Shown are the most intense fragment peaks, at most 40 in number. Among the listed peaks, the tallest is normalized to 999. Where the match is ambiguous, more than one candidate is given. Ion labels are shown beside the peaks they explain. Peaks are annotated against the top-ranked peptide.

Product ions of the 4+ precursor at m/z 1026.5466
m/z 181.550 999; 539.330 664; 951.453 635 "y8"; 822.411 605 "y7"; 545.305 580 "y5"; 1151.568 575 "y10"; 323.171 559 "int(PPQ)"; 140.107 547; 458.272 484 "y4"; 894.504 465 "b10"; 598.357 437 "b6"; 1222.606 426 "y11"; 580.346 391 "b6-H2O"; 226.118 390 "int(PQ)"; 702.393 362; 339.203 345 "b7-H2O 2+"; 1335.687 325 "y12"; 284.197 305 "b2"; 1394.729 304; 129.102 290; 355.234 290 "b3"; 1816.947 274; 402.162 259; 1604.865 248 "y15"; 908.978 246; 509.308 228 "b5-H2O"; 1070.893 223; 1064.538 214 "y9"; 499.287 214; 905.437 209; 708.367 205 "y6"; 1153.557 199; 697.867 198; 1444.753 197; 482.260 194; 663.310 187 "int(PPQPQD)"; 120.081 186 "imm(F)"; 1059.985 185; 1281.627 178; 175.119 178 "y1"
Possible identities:
* VK[Propionyl]ATAAPAGAPPQPQDLEFTKLPNGLVIASLENYSPVSR (tentative)
Measured neutral mass: 4102.157 Da

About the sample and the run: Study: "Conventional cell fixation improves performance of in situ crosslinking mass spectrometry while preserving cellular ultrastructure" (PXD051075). The study's record names Escherichia coli and Homo sapiens. Experimental condition: strain: A549; material: cells; treatment: no fixation; dose: 1 mM labeling reagent; time: 30 min labeling; medium: Ham's F-12K with 10% FBS. Proteolysis: trypsin. Which instrument and fragmentation? Orbitrap Eclipse and HCD.